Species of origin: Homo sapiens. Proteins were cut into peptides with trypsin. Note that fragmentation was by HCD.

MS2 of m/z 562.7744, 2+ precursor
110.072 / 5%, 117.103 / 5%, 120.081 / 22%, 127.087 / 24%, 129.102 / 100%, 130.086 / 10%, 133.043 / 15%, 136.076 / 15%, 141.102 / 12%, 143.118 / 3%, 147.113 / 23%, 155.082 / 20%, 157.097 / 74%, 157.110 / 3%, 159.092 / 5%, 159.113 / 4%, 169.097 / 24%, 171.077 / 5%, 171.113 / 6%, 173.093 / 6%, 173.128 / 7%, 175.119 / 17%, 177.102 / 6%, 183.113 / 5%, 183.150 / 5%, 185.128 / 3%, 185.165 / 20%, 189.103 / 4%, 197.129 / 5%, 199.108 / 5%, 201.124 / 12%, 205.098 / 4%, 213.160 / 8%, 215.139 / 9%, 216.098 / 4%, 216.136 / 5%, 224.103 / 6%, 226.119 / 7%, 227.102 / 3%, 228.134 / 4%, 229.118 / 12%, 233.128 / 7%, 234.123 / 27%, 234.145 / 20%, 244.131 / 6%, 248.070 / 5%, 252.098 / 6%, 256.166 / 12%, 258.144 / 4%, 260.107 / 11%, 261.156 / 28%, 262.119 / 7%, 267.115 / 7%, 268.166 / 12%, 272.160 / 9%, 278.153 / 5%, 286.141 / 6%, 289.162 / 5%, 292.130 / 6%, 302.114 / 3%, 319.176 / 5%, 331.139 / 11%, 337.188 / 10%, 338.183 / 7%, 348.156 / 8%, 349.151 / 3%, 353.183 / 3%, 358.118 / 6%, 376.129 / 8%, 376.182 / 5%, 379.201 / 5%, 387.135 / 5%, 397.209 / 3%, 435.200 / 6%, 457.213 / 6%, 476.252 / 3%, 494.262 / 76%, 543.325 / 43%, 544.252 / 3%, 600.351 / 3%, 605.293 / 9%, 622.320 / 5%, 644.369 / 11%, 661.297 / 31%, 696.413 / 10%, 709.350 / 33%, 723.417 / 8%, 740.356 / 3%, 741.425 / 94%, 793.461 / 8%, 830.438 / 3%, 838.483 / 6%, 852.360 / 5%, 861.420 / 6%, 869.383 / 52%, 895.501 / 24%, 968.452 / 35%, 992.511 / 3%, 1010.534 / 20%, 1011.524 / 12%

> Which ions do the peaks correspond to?
- 129.102: a1
- 130.086: y1-NH3
- 133.043: Imm-C(cam)
- 136.076: Imm-Y
- 147.113: y1
- 157.097: b1
- 216.136: y2-H2O
- 234.145: y2
- 256.166: b2
- 348.156: internal PYS
- 358.118: internal C[Carbamidomethyl]SQ-H2O
- 376.129: internal C[Carbamidomethyl]SQ
- 379.201: y3-H2O
- 397.209: y3
- 435.200: y7^2
- 476.252: y4-H2O
- 494.262: y4
- 605.293: y5-NH3
- 622.320: y5
- 709.350: y6
- 852.360: y7-NH3
- 869.383: y7
- 968.452: y8

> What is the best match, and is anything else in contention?
[Carbamyl]-IVC[Carbamidomethyl]SQPYSK (prob. 0.99)
Another precursor seems to contribute: IDGPPTPASLR, charge 2, m/z 562.31; its peaks: y1 175.119, b2 229.118, b3 286.141, y5 543.325, y6 644.369, y7 741.425, y8 838.483, y9 895.501, y10 1010.534